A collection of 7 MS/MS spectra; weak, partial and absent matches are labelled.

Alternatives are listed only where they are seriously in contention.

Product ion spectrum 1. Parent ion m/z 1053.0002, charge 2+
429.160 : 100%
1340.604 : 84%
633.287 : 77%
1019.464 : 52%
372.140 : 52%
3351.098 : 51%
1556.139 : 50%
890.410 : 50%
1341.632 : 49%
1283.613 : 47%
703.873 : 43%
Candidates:
1. YMKPKDTSM[+15.9949]GNASSGMVRK with an M+1 precursor (confidence 45%)
2. YMKPKDTSMGNASSGM[+15.9949]VRK with an M+1 precursor (confidence 10%)
These differ only in where the modification sits.
Peak labels, assuming the first: [(1341.632, "y(13)"), (1340.604, "b(12)")]

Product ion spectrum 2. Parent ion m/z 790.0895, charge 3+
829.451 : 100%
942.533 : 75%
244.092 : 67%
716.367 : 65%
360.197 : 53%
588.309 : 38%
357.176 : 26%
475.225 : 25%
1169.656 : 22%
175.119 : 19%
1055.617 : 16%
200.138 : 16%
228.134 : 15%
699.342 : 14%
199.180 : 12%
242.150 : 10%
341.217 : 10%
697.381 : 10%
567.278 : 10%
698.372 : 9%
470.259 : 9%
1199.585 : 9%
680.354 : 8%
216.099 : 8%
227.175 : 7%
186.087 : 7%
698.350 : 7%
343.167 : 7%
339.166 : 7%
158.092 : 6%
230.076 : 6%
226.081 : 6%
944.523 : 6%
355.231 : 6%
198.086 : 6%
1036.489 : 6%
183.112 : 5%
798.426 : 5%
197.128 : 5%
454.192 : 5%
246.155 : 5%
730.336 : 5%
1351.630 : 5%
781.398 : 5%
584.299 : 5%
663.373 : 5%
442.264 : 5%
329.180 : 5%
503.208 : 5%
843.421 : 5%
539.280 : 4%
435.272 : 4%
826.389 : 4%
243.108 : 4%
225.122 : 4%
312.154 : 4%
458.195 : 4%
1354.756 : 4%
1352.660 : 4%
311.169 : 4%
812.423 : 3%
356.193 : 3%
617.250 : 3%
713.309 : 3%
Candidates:
1. N[+0.9840]QILNLTTDNANILLQIDNAR (confidence 60%)
2. NQ[+0.9840]ILNLTTDNANILLQIDNAR (confidence 35%)
These differ only in where the modification sits.
Peak labels, assuming the first: [(175.119, "y(1) +R"), (246.155, "y(2) +A"), (360.197, "y(3) +N"), (475.225, "y(4) +D"), (588.309, "y(5) +I"), (716.367, "y(6) +Q"), (829.451, "y(7) +L"), (942.533, "y(8) +L"), (1055.617, "y(9) +I"), (1169.656, "y(10) +N"), (244.092, "b(2) +N[+0.9840]Q"), (357.176, "b(3) +I"), (470.259, "b(4) +L"), (584.299, "b(5) +N"), (697.381, "b(6) +L"), (798.426, "b(7) +T"), (1199.585, "b(11)"), (158.092, "y(1)-NH3"), (343.167, "y(3)-NH3"), (458.195, "y(4)-NH3"), (698.350, "y(6)-H2O"), (699.342, "y(6)-NH3"), (812.423, "y(7)-NH3"), (226.081, "b(2)-H2O"), (339.166, "b(3)-H2O"), (567.278, "b(5)-NH3"), (680.354, "b(6)-NH3"), (216.099, "a(2)"), (329.180, "a(3)"), (442.264, "a(4)"), (186.087, "internal-NA"), (199.180, "internal-IL-CO"), (200.138, "internal-LN-CO"), (227.175, "internal-IL"), (228.134, "internal-LN"), (230.076, "internal-DN"), (242.150, "internal-QI"), (341.217, "internal-ILN"), (355.231, "internal-QIL")]

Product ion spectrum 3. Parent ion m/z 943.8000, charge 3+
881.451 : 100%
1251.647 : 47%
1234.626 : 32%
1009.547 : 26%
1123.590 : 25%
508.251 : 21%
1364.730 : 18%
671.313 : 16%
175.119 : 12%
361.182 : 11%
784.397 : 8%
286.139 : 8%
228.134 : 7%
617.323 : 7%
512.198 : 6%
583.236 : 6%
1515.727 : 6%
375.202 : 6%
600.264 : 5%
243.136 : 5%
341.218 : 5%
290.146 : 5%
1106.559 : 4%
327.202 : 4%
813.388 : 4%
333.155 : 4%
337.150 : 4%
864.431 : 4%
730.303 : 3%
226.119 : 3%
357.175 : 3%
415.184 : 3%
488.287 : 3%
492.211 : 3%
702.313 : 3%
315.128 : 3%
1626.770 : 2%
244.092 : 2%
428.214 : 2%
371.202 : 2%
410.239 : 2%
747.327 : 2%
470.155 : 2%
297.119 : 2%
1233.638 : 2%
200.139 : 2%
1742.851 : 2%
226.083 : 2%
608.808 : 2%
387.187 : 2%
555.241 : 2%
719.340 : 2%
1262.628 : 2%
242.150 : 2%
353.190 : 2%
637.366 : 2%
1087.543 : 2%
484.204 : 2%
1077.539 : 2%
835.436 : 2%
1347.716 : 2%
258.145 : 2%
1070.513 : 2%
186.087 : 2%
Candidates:
1. GDLENAFLNLVQC[+47.9847]IQNKPLYFADR (confidence 40%)
Peak labels: [(175.119, "y(1) +R"), (290.146, "y(2) +D"), (361.182, "y(3) +A"), (508.251, "y(4) +F"), (671.313, "y(5) +Y"), (784.397, "y(6) +L"), (881.451, "y(7) +P"), (1009.547, "y(8) +K"), (1123.590, "y(9) +N"), (1251.647, "y(10) +Q"), (1364.730, "y(11) +I"), (1515.727, "y(12) +C[+47.9847]"), (1742.851, "y(14) +VQ"), (286.139, "b(3) +GDL"), (415.184, "b(4) +E"), (600.264, "b(6) +NA"), (747.327, "b(7) +F"), (1087.543, "b(10) +LNL"), (864.431, "y(7)-NH3"), (1106.559, "y(9)-NH3"), (1233.638, "y(10)-H2O"), (1234.626, "y(10)-NH3"), (617.323, "y(10)-H2O^2"), (1347.716, "y(11)-NH3"), (1626.770, "y(13)-NH3"), (813.388, "y(13)-H2O^2"), (512.198, "b(5)-NH3"), (583.236, "b(6)-NH3"), (730.303, "b(7)-NH3"), (1070.513, "b(10)-NH3"), (258.145, "a(3)"), (387.187, "a(4)"), (719.340, "a(7)"), (186.087, "internal-NA"), (200.139, "internal-LN-CO"), (226.083, "internal-EN-H2O"), (228.134, "internal-LN"), (242.150, "internal-IQ"), (243.136, "internal-LE"), (244.092, "internal-EN"), (297.119, "internal-ENA-H2O"), (315.128, "internal-ENA"), (327.202, "internal-NLV"), (333.155, "internal-NAF"), (341.218, "internal-LNL"), (357.175, "internal-LEN"), (371.202, "internal-QNK"), (375.202, "internal-FLN"), (428.214, "internal-LENA"), (488.287, "internal-FLNL"), (492.211, "internal-LVQC[+47.9847]")]

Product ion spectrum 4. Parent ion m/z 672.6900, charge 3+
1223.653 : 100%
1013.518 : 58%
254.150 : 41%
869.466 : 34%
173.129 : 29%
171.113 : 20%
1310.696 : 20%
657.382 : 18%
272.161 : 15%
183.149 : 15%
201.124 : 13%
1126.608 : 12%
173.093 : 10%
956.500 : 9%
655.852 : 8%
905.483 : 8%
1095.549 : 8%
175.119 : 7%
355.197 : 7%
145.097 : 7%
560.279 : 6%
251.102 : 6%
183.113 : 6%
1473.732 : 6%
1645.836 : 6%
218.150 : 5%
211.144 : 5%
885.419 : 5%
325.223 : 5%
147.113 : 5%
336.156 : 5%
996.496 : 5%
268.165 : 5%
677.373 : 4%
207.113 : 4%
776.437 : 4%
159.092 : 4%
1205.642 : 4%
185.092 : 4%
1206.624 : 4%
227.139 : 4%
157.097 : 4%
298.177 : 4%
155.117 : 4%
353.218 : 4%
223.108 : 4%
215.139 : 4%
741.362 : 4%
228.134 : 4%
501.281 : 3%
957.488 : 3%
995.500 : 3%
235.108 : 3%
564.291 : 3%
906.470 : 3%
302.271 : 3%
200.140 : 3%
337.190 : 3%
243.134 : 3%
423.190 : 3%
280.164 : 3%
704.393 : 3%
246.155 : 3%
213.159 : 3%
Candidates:
1. GITVTAYSPLGSPDRPWAK (confidence 99%)
Mass error: +0.3 ppm
Peak labels: [(147.113, "y(1) +K"), (218.150, "y(2) +A"), (501.281, "y(4) +PW"), (657.382, "y(5) +R"), (869.466, "y(7) +PD"), (956.500, "y(8) +S"), (1013.518, "y(9) +G"), (1126.608, "y(10) +L"), (1223.653, "y(11) +P"), (1310.696, "y(12) +S"), (655.852, "y(12)^2"), (1473.732, "y(13) +Y"), (1645.836, "y(15) +TA"), (171.113, "b(2) +GI"), (272.161, "b(3) +T"), (200.140, "y(2)-H2O"), (201.124, "y(2)-NH3"), (995.500, "y(9)-H2O"), (996.496, "y(9)-NH3"), (1205.642, "y(11)-H2O"), (1206.624, "y(11)-NH3"), (254.150, "b(3)-H2O"), (353.218, "b(4)-H2O"), (145.097, "internal-TA-CO"), (157.097, "internal-SP-CO"), (173.093, "internal-TA"), (183.149, "internal-PL-CO"), (185.092, "internal-SP"), (207.113, "internal-AY-CO"), (211.144, "internal-PL"), (215.139, "internal-IT"), (223.108, "internal-YS-CO"), (235.108, "internal-AY"), (251.102, "internal-YS"), (268.165, "internal-PLG"), (280.164, "internal-SPL-H2O"), (298.177, "internal-SPL"), (336.156, "internal-TAY"), (355.197, "internal-SPLG"), (423.190, "internal-TAYS"), (159.092, "W immonium")]

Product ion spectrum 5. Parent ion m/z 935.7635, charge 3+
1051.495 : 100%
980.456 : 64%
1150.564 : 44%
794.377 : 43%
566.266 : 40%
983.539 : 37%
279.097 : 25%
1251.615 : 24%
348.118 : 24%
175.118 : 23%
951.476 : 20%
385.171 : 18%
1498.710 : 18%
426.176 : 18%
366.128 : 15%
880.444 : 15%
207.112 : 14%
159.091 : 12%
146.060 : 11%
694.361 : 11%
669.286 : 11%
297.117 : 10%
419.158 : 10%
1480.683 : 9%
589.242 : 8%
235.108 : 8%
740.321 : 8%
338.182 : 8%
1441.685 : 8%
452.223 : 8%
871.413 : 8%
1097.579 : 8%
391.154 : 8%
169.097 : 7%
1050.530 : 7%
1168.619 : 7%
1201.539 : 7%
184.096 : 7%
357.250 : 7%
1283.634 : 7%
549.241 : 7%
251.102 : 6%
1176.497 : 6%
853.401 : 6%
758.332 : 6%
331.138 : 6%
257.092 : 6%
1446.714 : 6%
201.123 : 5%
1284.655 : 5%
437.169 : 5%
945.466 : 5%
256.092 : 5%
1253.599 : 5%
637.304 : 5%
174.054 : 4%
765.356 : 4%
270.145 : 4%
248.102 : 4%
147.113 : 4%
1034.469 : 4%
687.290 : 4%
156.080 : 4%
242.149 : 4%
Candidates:
1. SDYSTGGPPPGPPPPAGGGGGAGGAGGGPPPGPPG (confidence 55%)
Peak labels: [(270.145, "y(3) +PPG"), (1498.710, "y(21)"), (366.128, "b(3) +SDY"), (348.118, "b(3)-H2O")]

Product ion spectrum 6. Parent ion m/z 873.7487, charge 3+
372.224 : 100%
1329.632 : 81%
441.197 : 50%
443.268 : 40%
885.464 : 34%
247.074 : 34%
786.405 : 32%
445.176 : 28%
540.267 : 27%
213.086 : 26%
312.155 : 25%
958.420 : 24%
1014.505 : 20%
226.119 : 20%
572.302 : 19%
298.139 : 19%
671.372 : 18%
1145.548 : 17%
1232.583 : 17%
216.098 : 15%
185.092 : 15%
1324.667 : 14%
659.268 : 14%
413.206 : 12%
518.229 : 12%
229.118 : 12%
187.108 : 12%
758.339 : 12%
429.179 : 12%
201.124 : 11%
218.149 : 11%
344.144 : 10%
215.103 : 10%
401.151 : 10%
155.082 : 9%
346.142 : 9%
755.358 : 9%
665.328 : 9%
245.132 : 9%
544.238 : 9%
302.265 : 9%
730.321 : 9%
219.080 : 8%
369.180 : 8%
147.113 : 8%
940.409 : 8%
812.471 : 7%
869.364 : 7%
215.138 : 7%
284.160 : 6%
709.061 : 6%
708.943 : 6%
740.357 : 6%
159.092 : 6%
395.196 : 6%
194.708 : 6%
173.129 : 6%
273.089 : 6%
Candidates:
1. MDVTAP[+15.9949]DVEVSQPSMEVDVEAPGAK with an M+2 precursor (confidence 60%)
2. MDVTAPDVEVSQPSM[+15.9949]EVDVEAPGAK with an M+2 precursor (confidence 20%)
3. M[+15.9949]DVTAPDVEVSQPSMEVDVEAPGAK with an M+2 precursor (confidence 5%)
These differ only in where the modification sits.
Peak labels, assuming the first: [(147.113, "y(1) +K"), (218.149, "y(2) +A"), (372.224, "y(4) +PG"), (572.302, "y(6) +EA"), (671.372, "y(7) +V"), (786.405, "y(8) +D"), (885.464, "y(9) +V"), (1014.505, "y(10) +E"), (1145.548, "y(11) +M"), (1232.583, "y(12) +S"), (1329.632, "y(13) +P"), (665.328, "y(13)^2"), (247.074, "b(2) +MD"), (346.142, "b(3) +V"), (518.229, "b(5) +TA"), (201.124, "y(2)-NH3"), (429.179, "b(4)-H2O"), (219.080, "a(2)"), (155.082, "internal-PG"), (185.092, "internal-AP[+15.9949]"), (187.108, "internal-VS"), (215.103, "internal-DV"), (216.098, "internal-SQ"), (226.119, "internal-QP"), (229.118, "internal-VE"), (298.139, "internal-EAP"), (344.144, "internal-DVE"), (445.176, "internal-PSME"), (659.268, "internal-PSMEVD")]

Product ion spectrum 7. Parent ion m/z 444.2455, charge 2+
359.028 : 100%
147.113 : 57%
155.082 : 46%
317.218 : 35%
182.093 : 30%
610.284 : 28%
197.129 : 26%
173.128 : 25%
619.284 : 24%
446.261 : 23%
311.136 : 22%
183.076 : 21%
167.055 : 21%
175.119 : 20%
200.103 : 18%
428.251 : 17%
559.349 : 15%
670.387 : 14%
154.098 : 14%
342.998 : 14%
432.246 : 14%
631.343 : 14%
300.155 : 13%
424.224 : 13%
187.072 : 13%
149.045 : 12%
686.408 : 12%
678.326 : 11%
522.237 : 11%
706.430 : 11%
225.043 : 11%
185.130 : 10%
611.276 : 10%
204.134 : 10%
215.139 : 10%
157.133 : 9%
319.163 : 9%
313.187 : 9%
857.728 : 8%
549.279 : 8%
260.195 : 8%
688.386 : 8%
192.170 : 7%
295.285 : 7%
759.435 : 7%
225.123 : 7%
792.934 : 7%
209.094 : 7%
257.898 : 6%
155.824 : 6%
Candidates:
1. QAEIEGLK (confidence 99%)
Mass error: +0.5 ppm
Peak labels: [(147.113, "y(1) +K"), (260.195, "y(2) +L"), (317.218, "y(3) +G"), (446.261, "y(4) +E"), (559.349, "y(5) +I"), (688.386, "y(6) +E"), (759.435, "y(7) +A"), (200.103, "b(2) +QA"), (428.251, "y(4)-H2O"), (670.387, "y(6)-H2O"), (182.093, "b(2)-H2O"), (183.076, "b(2)-NH3"), (311.136, "b(3)-H2O"), (424.224, "b(4)-H2O"), (610.284, "b(6)-H2O"), (611.276, "b(6)-NH3"), (300.155, "internal-IEG")]

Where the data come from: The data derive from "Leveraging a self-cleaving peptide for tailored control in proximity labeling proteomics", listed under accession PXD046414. Sample from Homo sapiens. For digestion, trypsin was used. Which instrument? Q Exactive HF. Fragments with a clear isotope pattern were recalculated as singly charged ions.